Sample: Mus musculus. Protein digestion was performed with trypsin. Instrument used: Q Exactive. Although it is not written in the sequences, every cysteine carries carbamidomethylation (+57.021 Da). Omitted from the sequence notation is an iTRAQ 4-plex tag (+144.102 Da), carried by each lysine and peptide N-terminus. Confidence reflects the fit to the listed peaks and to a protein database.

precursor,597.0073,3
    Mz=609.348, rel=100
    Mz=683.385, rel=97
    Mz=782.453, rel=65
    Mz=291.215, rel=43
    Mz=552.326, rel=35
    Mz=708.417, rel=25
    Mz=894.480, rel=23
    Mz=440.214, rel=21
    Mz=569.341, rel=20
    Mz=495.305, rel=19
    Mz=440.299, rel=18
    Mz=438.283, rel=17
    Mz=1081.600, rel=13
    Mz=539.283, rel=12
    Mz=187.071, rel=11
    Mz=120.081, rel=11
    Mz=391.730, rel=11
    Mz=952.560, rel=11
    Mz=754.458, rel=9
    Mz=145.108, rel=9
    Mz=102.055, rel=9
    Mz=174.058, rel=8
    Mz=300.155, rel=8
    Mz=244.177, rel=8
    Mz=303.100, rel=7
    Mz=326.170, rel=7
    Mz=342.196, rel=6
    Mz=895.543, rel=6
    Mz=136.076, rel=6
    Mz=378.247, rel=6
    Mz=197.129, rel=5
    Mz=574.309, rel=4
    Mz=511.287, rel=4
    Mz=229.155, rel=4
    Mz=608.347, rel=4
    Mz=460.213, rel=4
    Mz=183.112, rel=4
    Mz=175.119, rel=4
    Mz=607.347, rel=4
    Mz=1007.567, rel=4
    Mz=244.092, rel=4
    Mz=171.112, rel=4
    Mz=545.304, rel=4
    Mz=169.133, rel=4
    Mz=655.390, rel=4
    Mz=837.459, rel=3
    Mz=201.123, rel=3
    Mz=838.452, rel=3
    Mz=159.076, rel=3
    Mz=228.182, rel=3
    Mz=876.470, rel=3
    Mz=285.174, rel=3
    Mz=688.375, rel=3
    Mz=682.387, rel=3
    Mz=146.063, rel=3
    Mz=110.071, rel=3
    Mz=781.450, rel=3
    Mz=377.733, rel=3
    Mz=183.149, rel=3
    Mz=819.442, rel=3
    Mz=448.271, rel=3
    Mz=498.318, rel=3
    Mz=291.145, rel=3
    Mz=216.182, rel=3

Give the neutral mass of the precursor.
M = (m/z − 1.00728) × 3 = 1788.000 Da.

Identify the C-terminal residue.
It is lysine (K).

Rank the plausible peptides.
VPVENVLGEVGGGFK - 0.99

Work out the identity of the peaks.
102.06 -> immonium E; 120.08 -> immonium F; 145.11 -> whole tag; 159.08 -> internal-GE-28; 169.13 -> internal-PV-28; 171.11 -> internal-LG; 187.07 -> internal-GE; 197.13 -> internal-PV; 216.18 -> a1; 244.09 -> internal-EN; 244.18 -> b1; 291.22 -> y1; 300.16 -> internal-LGE; 326.17 -> internal-PVE; 438.28 -> y2; 440.21 -> internal-PVEN; 440.30 -> b3; 495.31 -> y3; 539.28 -> internal-PVENV; 545.30 -> y10-17^2+; 552.33 -> y4; 569.34 -> b4; 609.35 -> y5; 655.39 -> a5; 683.39 -> b5; 708.42 -> y6; 754.46 -> a6; 782.45 -> b6; 819.44 -> y7-18; 837.46 -> y7; 876.47 -> y8-18; 894.48 -> y8; 895.54 -> b7; 952.56 -> b8; 1007.57 -> y9; 1081.60 -> b9

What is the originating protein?
Complex I assembly factor ACAD9, mitochondrial (Acad9, Q8JZN5), residues 284 to 298.

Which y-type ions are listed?
y1, y2, y3, y4, y5, y6, y7, y8 and y9.

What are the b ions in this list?
b1, b3, b4, b5, b6, b7, b8 and b9.